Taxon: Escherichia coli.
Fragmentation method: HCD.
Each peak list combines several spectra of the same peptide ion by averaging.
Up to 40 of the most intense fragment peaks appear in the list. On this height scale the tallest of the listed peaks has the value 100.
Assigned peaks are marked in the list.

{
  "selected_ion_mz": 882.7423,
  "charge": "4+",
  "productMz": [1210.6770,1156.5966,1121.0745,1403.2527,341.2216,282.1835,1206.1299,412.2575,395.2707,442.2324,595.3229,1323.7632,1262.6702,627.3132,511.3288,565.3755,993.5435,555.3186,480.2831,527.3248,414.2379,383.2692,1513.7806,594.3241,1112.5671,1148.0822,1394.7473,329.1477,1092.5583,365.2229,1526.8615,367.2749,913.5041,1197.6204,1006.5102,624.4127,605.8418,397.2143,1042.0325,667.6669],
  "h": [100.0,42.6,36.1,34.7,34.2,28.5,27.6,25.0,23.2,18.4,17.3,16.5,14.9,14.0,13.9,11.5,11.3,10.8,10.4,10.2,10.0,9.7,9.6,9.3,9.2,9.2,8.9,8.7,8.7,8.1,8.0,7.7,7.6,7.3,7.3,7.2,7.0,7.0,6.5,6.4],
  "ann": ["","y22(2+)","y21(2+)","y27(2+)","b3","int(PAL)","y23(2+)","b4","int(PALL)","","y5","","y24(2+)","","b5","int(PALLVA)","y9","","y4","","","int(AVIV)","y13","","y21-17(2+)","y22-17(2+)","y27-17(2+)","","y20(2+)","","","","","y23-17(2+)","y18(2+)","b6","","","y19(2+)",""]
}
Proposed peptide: NILAVIVPALLVAGTANAAEIYNKDGNKVDLYGK (confidence 0.99)
PTMs: none
Chemical formula: C160H263N41O48
Bond coverage: 16 of 33